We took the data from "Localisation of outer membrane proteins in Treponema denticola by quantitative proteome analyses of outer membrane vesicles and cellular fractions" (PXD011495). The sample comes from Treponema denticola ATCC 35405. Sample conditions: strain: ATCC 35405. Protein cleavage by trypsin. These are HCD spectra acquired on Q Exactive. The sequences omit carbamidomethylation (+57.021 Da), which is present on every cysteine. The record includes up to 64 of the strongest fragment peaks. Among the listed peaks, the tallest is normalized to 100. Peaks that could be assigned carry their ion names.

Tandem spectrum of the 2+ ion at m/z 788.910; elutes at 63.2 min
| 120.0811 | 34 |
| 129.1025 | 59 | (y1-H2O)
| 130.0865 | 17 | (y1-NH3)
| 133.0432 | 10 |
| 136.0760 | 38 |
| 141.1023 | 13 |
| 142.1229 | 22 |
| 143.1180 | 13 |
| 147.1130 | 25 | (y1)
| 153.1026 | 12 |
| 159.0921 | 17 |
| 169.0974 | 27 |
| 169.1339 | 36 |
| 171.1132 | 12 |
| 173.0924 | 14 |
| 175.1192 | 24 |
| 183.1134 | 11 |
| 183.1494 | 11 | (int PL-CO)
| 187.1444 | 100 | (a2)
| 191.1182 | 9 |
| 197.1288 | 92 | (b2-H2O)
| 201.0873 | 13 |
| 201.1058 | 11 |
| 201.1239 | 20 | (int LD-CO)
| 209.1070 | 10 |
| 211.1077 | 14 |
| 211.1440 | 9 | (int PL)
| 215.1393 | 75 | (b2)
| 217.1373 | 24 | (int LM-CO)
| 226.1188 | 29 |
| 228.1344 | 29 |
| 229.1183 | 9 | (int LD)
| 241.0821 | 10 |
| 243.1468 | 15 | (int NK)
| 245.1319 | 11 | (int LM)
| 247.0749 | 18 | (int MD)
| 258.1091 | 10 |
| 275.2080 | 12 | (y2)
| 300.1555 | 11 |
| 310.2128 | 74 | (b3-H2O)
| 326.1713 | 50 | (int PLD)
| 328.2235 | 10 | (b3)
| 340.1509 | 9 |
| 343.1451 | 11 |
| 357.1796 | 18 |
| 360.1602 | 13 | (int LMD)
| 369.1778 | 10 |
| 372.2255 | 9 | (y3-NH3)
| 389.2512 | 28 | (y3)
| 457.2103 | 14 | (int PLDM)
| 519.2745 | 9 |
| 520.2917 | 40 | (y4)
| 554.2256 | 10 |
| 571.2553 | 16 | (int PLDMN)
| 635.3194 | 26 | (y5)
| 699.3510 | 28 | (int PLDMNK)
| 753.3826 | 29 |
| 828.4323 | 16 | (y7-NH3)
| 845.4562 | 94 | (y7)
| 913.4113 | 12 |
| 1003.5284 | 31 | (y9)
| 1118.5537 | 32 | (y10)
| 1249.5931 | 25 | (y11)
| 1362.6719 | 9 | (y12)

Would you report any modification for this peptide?
No reportable modification.

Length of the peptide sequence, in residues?
Residues: 14.

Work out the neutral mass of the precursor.
Take the m/z, subtract 1.00728, multiply what remains by 2, and you get 1575.805 Da.

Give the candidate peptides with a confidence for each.
1. ITLMDGTPLDMNKK: secure, 99%

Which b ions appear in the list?
b2 and b3.

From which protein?
5'-nucleotidase family protein (TDE_2257, Q73KG1), residues 463 to 476.